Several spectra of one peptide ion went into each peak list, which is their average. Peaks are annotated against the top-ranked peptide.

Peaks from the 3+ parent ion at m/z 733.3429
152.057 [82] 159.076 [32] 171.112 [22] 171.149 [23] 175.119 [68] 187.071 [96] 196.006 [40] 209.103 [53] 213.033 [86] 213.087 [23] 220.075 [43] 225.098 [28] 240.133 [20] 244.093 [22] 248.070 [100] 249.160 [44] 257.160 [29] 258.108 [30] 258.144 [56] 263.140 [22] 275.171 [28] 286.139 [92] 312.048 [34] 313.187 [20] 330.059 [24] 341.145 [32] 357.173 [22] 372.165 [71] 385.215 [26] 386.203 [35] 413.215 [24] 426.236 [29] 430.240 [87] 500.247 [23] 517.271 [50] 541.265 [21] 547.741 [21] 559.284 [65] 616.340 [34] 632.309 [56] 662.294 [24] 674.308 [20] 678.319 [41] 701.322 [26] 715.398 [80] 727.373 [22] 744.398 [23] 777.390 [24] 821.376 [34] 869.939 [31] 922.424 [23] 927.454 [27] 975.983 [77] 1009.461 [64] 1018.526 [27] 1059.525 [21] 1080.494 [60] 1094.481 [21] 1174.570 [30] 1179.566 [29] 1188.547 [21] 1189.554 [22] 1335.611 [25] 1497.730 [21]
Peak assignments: 275.17 [y2 +QK], 517.27 [y4 +NQ], 616.34 [y5 +V], 744.40 [y6 +Q], 1174.57 [y10], 1497.73 [y13 +SHV], 869.94 [y16++ +GAI], 927.45 [y17++ +N[Deamidated]], 975.98 [y18++ +P], 248.07 [b2 +SC[Carbamidomethyl]], 257.16 [y2-H2O], 258.14 [y2-NH3], 385.22 [y3-H2O], 386.20 [y3-NH3], 500.25 [y4-NH3], 727.37 [y6-NH3], 220.08 [a2], 244.09 [int N[Deamidated]GA], 341.15 [int PN[Deamidated]GA], 357.17 [int N[Deamidated]GAI], 541.27 [int PN[Deamidated]GAIS]
Top candidate: SC[Carbamidomethyl]PN[Deamidated]GAISHVDDSIQVNQQK
Match probability: 99%
Chemical formula: C89H144N28O35S
Theoretical neutral mass: 2197.0070 Da
Intensity explained: 30%
Bond coverage: 9 of 19
From protein: Putative oxidoreductase AegA (aegA, P37127)
Residues: 67-86
Taxon: Escherichia coli

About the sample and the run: The sample was sourced from Escherichia coli. Peptide fragmentation: HCD.